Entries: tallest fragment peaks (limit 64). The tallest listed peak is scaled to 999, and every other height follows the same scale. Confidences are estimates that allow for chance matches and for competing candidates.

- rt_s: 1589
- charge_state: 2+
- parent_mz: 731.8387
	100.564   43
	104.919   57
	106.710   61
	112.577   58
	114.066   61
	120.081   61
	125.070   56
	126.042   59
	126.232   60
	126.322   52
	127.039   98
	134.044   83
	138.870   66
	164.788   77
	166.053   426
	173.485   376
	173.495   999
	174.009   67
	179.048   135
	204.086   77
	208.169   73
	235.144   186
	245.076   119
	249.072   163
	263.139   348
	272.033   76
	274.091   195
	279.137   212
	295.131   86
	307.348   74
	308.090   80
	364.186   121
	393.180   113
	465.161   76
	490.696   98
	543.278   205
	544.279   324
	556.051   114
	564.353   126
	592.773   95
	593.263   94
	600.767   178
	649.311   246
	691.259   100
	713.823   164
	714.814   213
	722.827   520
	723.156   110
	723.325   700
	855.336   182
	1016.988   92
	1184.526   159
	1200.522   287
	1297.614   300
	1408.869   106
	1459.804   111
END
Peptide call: VYTTYRDGNNLM(+15.99)
Assignment confidence: 60%
Precursor neutral mass: 1461.663 Da
Interpreted peaks:
precursor-NH3++	723.325
precursor-H2O++	722.827
y(1)	166.053
b(2)	263.139
b(11)	1297.614
y(10)	1200.522
b(11)++	649.311
y(2)	279.137
a(2)	235.144
y(10)++	600.767
b(10)	1184.526
b(3)	364.186
y(3)	393.180
b(10)++	592.773

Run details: The proteins underwent trypsin digestion. Fragment spectra were generated by HCD and measured on Orbitrap Fusion.